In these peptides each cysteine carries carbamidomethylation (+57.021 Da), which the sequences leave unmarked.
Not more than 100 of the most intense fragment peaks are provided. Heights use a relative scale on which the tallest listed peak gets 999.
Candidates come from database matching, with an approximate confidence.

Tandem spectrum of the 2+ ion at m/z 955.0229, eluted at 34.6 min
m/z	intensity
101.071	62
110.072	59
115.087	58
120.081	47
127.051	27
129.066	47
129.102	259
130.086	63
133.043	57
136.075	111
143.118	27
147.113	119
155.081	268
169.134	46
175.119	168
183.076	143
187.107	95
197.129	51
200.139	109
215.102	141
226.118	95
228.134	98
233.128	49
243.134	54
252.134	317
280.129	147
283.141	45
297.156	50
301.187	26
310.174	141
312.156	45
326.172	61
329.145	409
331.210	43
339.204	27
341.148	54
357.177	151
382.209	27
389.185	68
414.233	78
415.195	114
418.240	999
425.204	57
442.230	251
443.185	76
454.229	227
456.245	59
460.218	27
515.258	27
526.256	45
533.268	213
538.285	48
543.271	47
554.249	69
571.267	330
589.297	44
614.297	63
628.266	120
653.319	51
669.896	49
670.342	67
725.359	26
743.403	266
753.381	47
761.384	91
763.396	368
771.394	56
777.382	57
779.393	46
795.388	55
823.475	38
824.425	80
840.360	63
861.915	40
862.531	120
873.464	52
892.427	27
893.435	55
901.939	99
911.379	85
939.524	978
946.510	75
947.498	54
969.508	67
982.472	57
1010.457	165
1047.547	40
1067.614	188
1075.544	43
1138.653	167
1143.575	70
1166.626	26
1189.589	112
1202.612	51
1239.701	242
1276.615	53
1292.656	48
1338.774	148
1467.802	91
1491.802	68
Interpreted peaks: {"175.119": "y1", "331.210": "y3", "418.240": "y4", "533.268": "y5", "743.403": "y7", "939.524": "y9", "1067.614": "y10", "1138.653": "y11", "1239.701": "y12", "1338.774": "y13", "669.896": "y13^2", "1467.802": "y14", "215.102": "b2", "329.145": "b3", "442.230": "b4", "571.267": "b5", "670.342": "b6", "771.394": "b7", "1166.626": "b11", "1491.802": "b14", "515.258": "y5-H2O", "425.204": "b4-NH3", "554.249": "b5-NH3", "653.319": "b6-NH3", "753.381": "b7-H2O", "824.425": "b8-H2O", "187.107": "a2", "414.233": "a4", "946.510": "parent-NH3^2", "169.134": "PV-CO internal", "197.129": "PV internal", "200.139": "AK internal", "228.134": "NL internal", "243.134": "LE internal", "301.187": "TAK internal", "326.172": "PLN(deam) internal", "357.177": "NLE internal", "456.245": "VNLE internal"}
Match: DVNLEVTAKPVPLN(deam)SGVR
Chance of being right: 99%
Modifications: deamidation on N14 | Elemental formula: C83H141N23O28 | Bond coverage: 13 of 17 | Protein's organism: Homo sapiens | Neutral mass: 1908.031 Da | Order not shown by the fragments: D1-V2, P10-V11, P12-L13, G16-V17

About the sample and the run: Taxonomy: Homo sapiens. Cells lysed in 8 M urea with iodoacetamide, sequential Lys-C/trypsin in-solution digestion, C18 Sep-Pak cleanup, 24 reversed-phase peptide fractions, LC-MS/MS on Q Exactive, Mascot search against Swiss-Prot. Sample conditions: run type: fraction series; strain: MHCC97H; material: cells; health: hepatocellular carcinoma; method: Q Exactive, data-dependent LC-MS/MS. The method of fragmentation was HCD.